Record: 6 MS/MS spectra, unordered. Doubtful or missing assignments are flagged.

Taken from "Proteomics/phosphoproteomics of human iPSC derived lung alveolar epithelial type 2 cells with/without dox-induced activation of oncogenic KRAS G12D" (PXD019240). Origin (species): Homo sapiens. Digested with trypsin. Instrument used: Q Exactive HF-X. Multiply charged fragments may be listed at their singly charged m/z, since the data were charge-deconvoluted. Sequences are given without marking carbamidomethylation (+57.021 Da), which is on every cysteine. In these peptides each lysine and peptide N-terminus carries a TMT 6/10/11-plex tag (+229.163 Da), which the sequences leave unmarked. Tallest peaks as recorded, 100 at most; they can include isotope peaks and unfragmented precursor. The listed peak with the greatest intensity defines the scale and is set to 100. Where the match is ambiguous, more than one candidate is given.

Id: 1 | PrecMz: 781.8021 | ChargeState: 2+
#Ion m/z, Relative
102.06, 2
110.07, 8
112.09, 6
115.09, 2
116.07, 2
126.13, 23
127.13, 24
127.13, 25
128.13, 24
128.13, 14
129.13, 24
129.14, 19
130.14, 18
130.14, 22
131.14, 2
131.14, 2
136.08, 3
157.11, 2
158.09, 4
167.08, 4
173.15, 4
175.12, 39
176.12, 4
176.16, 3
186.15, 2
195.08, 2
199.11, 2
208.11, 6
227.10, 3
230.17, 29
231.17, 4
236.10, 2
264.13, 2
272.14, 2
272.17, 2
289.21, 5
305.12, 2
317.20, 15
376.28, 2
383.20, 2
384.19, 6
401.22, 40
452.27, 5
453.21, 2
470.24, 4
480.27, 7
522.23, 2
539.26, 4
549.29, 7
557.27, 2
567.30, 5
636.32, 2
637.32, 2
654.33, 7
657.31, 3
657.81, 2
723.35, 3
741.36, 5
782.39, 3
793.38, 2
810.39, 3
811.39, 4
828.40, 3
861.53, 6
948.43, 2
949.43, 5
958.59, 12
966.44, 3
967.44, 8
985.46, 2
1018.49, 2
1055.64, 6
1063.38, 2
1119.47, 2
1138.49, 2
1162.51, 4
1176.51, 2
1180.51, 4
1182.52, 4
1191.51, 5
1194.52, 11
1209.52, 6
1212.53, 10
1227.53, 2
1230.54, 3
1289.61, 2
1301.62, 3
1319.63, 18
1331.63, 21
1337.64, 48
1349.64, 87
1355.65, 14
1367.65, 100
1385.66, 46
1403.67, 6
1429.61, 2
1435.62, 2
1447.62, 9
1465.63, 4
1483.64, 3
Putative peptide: SYSSSS[+79.9663]SS[+79.9663]PER
Probability: 60%
Close rivals: SYSSSSS[+79.9663]S[+79.9663]PER (prob. 25%); SYSSS[+79.9663]SSS[+79.9663]PER (prob. 5%)
Peak labels for the first candidate:
immonium E	102.06
immonium R-NH3	112.09
reporter	126.13
reporter	127.13
reporter	127.13
reporter	128.13
reporter	128.13
reporter	129.13
reporter	129.14
reporter	130.14
reporter	130.14
reporter	131.14
reporter	131.14
immonium Y	136.08
y(1)-H2O+	157.11
y(1)-NH3+	158.09
y(1)+	175.12
y(1)+ isotope	176.12
tag ion	230.17
tag ion isotope	231.17
a(1)+	289.21
b(1)+	317.20
y(3)-H2O+	383.20
y(3)-NH3+	384.19
y(3)+	401.22
a(2)+	452.27
y(4)-H3PO4+	470.24
b(2)+	480.27
b(3)-H2O+	549.29
y(5)-H3PO4+	557.27
b(3)+	567.30
b(4)-H2O+	636.32
b(4)+	654.33
b(5)-H2O+	723.35
b(5)+	741.36
b(6)-H3PO4+	810.39

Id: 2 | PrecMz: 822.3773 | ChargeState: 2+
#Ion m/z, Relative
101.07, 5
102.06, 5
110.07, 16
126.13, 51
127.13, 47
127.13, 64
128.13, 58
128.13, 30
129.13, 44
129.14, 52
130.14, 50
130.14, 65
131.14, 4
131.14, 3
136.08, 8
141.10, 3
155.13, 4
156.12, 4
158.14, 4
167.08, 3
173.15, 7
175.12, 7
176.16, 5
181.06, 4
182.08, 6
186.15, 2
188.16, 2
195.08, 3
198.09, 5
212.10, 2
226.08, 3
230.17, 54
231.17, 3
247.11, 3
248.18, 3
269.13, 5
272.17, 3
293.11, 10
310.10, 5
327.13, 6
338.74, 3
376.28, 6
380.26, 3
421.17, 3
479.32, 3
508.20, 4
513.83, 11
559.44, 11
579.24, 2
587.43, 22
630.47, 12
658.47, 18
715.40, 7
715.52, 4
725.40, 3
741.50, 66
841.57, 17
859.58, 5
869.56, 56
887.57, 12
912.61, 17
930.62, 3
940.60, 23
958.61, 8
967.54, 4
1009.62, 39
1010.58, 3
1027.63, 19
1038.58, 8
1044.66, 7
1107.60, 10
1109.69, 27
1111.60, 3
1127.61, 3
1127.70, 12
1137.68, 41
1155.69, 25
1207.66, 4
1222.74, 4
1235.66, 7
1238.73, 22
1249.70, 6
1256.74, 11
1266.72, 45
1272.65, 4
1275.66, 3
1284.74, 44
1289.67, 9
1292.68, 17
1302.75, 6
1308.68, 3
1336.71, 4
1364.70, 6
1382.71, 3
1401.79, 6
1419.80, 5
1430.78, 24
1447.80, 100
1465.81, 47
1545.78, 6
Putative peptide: KAT[+79.9663]QAS[+79.9663]QEY
Probability: 55%
Close rivals: KAT[+79.9663]QASQEY[+79.9663] (prob. 40%)
Peak labels for the first candidate:
immonium Q	101.07
immonium E	102.06
reporter	126.13
reporter	127.13
reporter	127.13
reporter	128.13
reporter	128.13
reporter	129.13
reporter	129.14
reporter	130.14
reporter	130.14
reporter	131.14
reporter	131.14
immonium Y	136.08
y(1)+	182.08
tag ion	230.17
tag ion isotope	231.17
y(2)-H2O+	293.11
y(3)-H2O+	421.17
y(4)-H3PO4+	508.20
a(1)+	559.44
y(5)-H3PO4+	579.24
b(1)+	587.43
a(2)+	630.47
b(2)+	658.47
b(3)-H3PO4+	741.50
b(4)-H3PO4+	869.56
b(5)-H3PO4+	940.60
b(4)+	967.54
a(5)+	1010.58
b(5)+	1038.58
b(6)-H3PO4+	1107.60
b(7)-H3PO4+	1235.66
b(8)-H3PO4+	1364.70

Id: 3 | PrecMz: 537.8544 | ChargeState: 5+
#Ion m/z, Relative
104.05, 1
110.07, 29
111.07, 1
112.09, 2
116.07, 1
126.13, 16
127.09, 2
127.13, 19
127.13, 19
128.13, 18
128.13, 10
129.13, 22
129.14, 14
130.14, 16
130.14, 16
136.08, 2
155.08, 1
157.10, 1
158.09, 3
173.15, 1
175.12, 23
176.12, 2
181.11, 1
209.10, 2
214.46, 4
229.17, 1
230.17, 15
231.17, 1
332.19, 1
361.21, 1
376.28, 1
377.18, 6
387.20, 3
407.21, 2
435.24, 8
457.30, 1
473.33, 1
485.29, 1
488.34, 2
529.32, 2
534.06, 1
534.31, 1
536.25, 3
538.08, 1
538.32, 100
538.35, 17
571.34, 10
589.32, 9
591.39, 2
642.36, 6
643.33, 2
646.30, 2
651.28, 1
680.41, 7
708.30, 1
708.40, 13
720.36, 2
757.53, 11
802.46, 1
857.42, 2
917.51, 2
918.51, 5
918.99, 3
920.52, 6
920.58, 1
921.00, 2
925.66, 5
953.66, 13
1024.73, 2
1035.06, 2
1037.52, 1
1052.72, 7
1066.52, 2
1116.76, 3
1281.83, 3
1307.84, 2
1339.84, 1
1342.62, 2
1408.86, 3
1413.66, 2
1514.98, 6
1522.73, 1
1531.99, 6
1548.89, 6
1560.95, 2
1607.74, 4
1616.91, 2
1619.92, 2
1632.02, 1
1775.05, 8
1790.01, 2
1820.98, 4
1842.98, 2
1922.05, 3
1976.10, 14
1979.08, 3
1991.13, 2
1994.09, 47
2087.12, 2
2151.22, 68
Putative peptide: MIDMHAHYNAHGPPHTMQPDR
Probability: 99%
Peak labels:
immonium M	104.05
immonium H	110.07
immonium H isotope	111.07
immonium R-NH3	112.09
reporter	126.13
reporter	127.13
reporter	127.13
reporter	128.13
reporter	128.13
reporter	129.13
reporter	129.14
reporter	130.14
reporter	130.14
immonium Y	136.08
y(1)-NH3+	158.09
y(1)+	175.12
y(1)+ isotope	176.12
tag ion	230.17
tag ion isotope	231.17
b(1)+	361.21
y(3)+	387.20
b(3)+	589.32
y(5)+	646.30
b(4)+	720.36
b(5)+	857.42
b(9)+	1342.62
b(10)+	1413.66
b(12)+	1607.74

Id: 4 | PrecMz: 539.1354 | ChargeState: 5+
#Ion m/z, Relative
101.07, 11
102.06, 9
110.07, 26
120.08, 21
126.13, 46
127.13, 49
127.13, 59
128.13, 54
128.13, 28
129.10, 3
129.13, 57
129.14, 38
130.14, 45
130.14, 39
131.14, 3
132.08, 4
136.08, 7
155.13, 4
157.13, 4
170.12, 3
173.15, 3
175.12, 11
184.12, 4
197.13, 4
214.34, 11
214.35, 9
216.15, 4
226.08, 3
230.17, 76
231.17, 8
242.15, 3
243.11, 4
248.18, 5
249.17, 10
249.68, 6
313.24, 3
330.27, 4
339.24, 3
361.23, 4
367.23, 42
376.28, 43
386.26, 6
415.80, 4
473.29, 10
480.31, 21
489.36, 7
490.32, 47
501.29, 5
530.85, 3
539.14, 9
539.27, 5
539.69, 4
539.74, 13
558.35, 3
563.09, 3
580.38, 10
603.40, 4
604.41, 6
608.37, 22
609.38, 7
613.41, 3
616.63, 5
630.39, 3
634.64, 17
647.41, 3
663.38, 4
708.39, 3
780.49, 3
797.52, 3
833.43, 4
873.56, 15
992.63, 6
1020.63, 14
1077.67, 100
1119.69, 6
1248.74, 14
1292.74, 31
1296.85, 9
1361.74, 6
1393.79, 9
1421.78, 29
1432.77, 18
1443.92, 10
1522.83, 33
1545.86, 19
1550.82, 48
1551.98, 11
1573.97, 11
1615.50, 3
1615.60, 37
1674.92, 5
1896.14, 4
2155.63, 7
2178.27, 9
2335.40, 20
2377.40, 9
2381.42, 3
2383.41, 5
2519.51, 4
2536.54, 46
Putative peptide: ATGKGFVEFAAKPPARK
Probability: 90%
Peak labels:
immonium E	102.06
immonium F	120.08
reporter	126.13
reporter	127.13
reporter	127.13
reporter	128.13
reporter	128.13
reporter	129.13
reporter	129.14
reporter	130.14
reporter	130.14
reporter	131.14
tag ion	230.17
tag ion isotope	231.17
y(1)+	376.28
precursor^5	539.14
y(7)++	613.41
y(5)-NH3+	780.49
y(5)+	797.52
b(5)+	873.56
a(6)+	992.63
b(6)+	1020.63
b(7)+	1119.69
b(8)+	1248.74
y(8)+	1296.85
y(9)+	1443.92

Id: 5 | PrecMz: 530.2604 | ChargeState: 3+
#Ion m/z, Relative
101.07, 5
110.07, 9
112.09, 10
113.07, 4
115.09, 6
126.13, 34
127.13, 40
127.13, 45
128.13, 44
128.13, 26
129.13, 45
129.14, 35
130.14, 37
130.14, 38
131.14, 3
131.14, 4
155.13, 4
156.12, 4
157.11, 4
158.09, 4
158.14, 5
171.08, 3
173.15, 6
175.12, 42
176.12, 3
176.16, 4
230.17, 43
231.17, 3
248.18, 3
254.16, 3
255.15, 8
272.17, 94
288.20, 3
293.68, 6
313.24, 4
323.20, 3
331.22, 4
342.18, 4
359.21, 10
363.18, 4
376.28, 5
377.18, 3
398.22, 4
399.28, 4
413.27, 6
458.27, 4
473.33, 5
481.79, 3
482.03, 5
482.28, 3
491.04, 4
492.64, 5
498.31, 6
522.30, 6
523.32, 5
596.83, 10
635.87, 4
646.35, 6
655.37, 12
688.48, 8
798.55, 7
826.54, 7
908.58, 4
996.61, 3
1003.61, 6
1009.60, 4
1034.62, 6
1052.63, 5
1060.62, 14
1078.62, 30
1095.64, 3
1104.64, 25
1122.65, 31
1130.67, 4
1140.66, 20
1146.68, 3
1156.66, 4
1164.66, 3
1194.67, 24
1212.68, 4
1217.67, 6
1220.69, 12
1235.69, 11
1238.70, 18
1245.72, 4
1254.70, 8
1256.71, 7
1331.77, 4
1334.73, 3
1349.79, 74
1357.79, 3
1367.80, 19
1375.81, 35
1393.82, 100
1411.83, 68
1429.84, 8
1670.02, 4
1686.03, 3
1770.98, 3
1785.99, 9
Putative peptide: TKHTS[+79.9663]GS[+79.9663]PR
Probability: 35%
Close rivals: TKHT[+79.9663]SGS[+79.9663]PR (prob. 35%); TKHT[+79.9663]S[+79.9663]GSPR (prob. 30%)
Peak labels for the first candidate:
immonium H	110.07
immonium R-NH3	112.09
reporter	126.13
reporter	127.13
reporter	127.13
reporter	128.13
reporter	128.13
reporter	129.13
reporter	129.14
reporter	130.14
reporter	130.14
reporter	131.14
reporter	131.14
y(1)-H2O+	157.11
y(1)-NH3+	158.09
y(1)+	175.12
y(1)+ isotope	176.12
tag ion	230.17
tag ion isotope	231.17
y(2)-H2O+	254.16
y(2)-NH3+	255.15
y(2)+	272.17
b(1)+	331.22
y(4)-H3PO4+	398.22
b(3)++	413.27
b(2)+	688.48
b(4)-H2O+	908.58
b(6)-H3PO4+	1052.63

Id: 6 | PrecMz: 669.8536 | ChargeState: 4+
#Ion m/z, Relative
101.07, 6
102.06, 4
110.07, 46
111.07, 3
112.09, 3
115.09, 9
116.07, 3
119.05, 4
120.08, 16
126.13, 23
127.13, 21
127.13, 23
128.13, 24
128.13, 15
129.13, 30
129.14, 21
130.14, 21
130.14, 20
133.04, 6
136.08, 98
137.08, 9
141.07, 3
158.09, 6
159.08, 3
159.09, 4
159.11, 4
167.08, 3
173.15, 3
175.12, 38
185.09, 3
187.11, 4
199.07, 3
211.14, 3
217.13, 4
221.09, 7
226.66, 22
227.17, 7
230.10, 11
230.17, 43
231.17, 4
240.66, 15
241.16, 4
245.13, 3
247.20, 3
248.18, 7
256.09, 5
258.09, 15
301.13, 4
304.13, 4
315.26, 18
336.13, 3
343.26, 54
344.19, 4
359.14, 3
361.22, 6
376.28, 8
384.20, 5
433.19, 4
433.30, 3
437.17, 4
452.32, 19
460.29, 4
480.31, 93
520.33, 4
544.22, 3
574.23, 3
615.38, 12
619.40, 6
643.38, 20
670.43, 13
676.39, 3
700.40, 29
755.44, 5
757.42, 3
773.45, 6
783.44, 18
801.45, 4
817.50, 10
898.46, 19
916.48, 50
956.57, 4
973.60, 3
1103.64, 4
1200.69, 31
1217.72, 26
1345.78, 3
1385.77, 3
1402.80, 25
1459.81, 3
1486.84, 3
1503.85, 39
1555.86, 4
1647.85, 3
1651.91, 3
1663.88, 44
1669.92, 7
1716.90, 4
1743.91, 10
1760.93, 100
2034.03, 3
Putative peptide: LHYGTDPCTGQPFRFPLVSVR
Probability: 99%
Peak labels:
immonium Q	101.07
immonium H	110.07
immonium H isotope	111.07
immonium R-NH3	112.09
immonium F	120.08
reporter	126.13
reporter	127.13
reporter	127.13
reporter	128.13
reporter	128.13
reporter	129.13
reporter	129.14
reporter	130.14
reporter	130.14
immonium C(cam)	133.04
immonium Y	136.08
immonium Y isotope	137.08
internal GT-H2O	141.07
y(1)-NH3+	158.09
internal GT	159.08
internal VS-CO	159.11
y(1)+	175.12
internal VS	187.11
internal PL	211.14
internal PF-CO	217.13
internal YG	221.09
internal PC-CO	230.10
tag ion	230.17
tag ion isotope	231.17
b(2)++	240.66
b(2)++ isotope	241.16
internal PF	245.13
internal PC	258.09
internal HY	301.13
a(1)+	315.26
b(1)+	343.26
y(3)-NH3+	344.19
internal PCT	359.14
y(3)+	361.22
internal YGTD	437.17
a(2)+	452.32
y(4)+	460.29
b(2)+	480.31
internal PCTGQ	544.22
a(3)+	615.38
b(3)+	643.38
b(4)+	700.40
a(5)+	773.45
b(5)-H2O+	783.44
b(5)+	801.45
y(7)+	817.50
b(6)-H2O+	898.46
b(6)+	916.48
y(8)-NH3+	956.57
y(8)+	973.60
y(9)-NH3+	1103.64
y(10)-NH3+	1200.69
y(10)+	1217.72
y(11)+	1345.78
y(12)-NH3+	1385.77
y(12)+	1402.80
y(13)+	1503.85
y(14)+	1663.88
y(15)-NH3+	1743.91
y(15)+	1760.93
y(18)+	2034.03